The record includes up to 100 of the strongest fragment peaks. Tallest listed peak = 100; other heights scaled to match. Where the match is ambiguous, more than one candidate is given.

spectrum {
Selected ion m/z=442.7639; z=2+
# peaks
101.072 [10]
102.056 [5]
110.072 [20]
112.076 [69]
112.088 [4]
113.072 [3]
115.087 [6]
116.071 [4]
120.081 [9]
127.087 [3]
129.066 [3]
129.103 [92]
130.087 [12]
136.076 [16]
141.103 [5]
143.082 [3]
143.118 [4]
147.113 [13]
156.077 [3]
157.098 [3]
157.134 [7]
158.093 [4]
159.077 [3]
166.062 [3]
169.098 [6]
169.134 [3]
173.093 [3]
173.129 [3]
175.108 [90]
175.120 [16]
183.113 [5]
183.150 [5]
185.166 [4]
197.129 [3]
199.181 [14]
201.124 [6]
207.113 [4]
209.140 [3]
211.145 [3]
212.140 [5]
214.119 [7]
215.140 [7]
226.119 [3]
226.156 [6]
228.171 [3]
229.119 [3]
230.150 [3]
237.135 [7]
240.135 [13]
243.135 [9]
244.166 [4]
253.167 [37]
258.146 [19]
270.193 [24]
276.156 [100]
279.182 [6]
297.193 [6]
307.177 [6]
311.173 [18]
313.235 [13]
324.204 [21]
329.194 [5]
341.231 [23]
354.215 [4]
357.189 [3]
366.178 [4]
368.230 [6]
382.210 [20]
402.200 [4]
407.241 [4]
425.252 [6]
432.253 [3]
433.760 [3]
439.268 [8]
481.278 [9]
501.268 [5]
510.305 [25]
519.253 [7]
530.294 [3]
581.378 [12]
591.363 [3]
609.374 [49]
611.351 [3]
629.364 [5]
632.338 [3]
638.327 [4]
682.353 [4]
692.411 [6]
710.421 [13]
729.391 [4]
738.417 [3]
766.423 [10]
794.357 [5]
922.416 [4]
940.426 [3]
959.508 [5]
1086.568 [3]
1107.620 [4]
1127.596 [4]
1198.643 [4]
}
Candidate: KPAAAAVTK[Formyl]
Chance of being right: 0.90
Also possible: nothing close
Mods: formylation on K9
Elemental formula: C39H69N11O12
Error: +0.6 ppm
Explained intensity: 39%
Bond coverage: 7 of 8
From protein: Histone H1.2 (H1-2, P15864)
Location: 160-168
Organism: Mus musculus
Matched peaks: {"y1": 175.108, "y2": 276.156, "b2": 226.156, "b3": 297.193, "b4": 368.230, "b5": 439.268, "b6": 510.305, "b7": 609.374, "b8": 710.421, "y1-H2O": 157.098, "y2-H2O": 258.146, "y8-H2O": 738.417, "b3-H2O": 279.182, "b7-H2O": 591.363, "b8-H2O": 692.411, "a7": 581.378, "p-H2O^2": 433.760, "AAA internal": 214.119, "PAA internal": 240.135, "PAAA internal": 311.173, "PAAAA internal": 382.210, "PAAAAV internal": 481.278}

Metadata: The sample analysed here came from Mus musculus. Tryptic digests of cells analysed on EASY-nLC 1000 coupled to Q Exactive HF, positive nanoESI, data-dependent top-20 HCD, MS1 120000 resolution, m/z 300-1800; searched with MaxQuant/Andromeda. The proteins had been digested by trypsin. The data come from Q Exactive HF. The software merged each recognised isotope cluster into one peak at charge 1.